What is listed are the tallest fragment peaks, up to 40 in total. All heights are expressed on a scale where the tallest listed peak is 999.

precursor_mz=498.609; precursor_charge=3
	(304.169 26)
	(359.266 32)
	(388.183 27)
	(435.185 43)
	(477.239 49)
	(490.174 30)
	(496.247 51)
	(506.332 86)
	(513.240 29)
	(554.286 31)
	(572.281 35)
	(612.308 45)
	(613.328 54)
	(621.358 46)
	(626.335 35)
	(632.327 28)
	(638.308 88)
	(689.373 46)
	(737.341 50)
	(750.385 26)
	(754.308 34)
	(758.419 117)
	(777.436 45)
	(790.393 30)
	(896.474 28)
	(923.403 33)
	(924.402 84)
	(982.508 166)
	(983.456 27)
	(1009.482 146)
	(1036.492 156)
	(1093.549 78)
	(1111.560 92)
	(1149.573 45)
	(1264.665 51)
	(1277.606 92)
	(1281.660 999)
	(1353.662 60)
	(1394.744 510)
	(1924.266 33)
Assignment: VLGIESHHDFLVK, 99%
Molecular formula: C69H108N18O19 | Share of listed intensity explained: 60% | Backbone bonds with an ion: 8 of 12 | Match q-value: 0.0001 | Observed mass: 1492.805 Da
Fragment annotation: [(359.266, "y3"), (506.332, "y4"), (621.358, "y5"), (758.419, "y6"), (982.508, "y8"), (1111.560, "y9"), (1281.660, "y11"), (1394.744, "y12"), (1093.549, "y9-H2O"), (632.327, "y11-H2O++"), (689.373, "y12-NH3++")]

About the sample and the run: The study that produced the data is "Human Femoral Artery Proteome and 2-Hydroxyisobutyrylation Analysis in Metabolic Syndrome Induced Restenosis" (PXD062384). Sample organism: Homo sapiens. Enzymatic digestion was performed using trypsin. Measured on timsTOF Pro. The peak lists were processed by MaxQuant, which moves fragments of known charge to their 1+ m/z.